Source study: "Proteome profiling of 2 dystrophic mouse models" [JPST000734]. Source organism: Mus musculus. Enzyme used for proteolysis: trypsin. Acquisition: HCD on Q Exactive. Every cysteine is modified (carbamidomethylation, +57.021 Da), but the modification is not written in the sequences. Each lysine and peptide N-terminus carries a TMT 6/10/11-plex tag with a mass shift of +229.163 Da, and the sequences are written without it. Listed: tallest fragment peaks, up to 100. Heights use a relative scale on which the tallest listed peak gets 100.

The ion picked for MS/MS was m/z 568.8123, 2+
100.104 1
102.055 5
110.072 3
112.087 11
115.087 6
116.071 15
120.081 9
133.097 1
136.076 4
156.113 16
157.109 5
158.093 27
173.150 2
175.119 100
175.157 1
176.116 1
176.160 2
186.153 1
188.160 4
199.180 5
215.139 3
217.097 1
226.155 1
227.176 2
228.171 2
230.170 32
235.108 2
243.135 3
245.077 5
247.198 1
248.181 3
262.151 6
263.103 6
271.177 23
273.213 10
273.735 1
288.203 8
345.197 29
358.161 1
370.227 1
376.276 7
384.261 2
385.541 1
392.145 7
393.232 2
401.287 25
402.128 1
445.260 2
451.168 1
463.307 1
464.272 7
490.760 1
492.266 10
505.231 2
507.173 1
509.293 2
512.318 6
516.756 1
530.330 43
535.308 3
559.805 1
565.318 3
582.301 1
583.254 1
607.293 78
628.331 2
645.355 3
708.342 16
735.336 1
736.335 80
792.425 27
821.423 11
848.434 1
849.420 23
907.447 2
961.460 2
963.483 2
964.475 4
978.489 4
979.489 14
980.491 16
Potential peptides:
* N(deam)FDEILR [99%]
PTMs: deamidation on N1; Formula: C48[13C]4H82N11[15N]O16; Monoisotopic mass: 1135.6076 Da; Precursor mass error: +2.1 ppm; Share of listed intensity explained: 79%; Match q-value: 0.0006; Order taken from the database: none
Annotation:
mz,ion
102.06,Imm-E
112.09,Imm-R-17
120.08,Imm-F
157.11,y1-18
158.09,y1-17
175.12,y1
199.18,int IL-28
215.14,int EI-28
227.18,int IL
230.17,intact tag
235.11,int FD-28
243.14,int EI
245.08,int DE
263.10,int FD
271.18,y2-17
288.20,y2
345.20,b1
358.16,int DEI
384.26,y3-17
392.15,int FDE
401.29,y3
464.27,a2
492.27,b2
505.23,int FDEI
512.32,y4-18
530.33,y4
559.81,precursor-18^2+
607.29,b3
628.33,y5-17
645.36,y5
708.34,a4
736.34,b4
792.43,y6
821.42,a5
849.42,b5